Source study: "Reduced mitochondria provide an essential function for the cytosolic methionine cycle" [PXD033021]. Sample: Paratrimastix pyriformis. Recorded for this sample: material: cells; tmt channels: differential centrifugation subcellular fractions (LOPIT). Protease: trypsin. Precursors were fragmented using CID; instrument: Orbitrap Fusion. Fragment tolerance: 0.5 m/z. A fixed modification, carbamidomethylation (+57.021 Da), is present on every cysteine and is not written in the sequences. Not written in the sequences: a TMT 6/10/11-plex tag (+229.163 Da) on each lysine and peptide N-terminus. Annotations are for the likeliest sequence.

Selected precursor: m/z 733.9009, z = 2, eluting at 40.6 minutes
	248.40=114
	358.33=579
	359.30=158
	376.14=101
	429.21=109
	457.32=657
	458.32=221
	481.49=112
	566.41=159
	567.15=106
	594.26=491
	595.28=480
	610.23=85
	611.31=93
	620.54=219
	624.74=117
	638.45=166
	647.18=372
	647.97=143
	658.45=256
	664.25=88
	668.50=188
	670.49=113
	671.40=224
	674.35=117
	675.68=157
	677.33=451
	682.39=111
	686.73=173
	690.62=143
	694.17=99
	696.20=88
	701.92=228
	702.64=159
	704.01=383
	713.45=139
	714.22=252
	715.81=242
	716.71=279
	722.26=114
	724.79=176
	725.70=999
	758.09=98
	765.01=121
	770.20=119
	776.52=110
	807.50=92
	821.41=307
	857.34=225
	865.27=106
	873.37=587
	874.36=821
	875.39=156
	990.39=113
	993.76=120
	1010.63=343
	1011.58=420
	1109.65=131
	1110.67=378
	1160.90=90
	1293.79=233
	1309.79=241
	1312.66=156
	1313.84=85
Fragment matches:
358.33: b(1)
359.30: b(1) iso1
376.14: y(3)
429.21: a(2)
457.32: b(2)
458.32: b(2) iso1
566.41: a(3)
594.26: b(3)
647.18: y(6)
674.35: b(4)-17
724.79: precursor-18^2
725.70: precursor-17^2
776.52: y(7)
873.37: y(8)
1010.63: y(9)
1109.65: y(10)
Best candidate: QVHPETGISNR
How sure: very strong
Calculated monoisotopic mass: 1465.7840 Da
Precursor error: +2.2 ppm
Explained intensity: 36%
Backbone bonds with an ion: 6 of 10
Protein match: Histone H2B (PAPYR_3997, A0ABQ8UJD0)
Residues: 49-59
Taxon: Paratrimastix pyriformis
Measured neutral mass: 1465.787 Da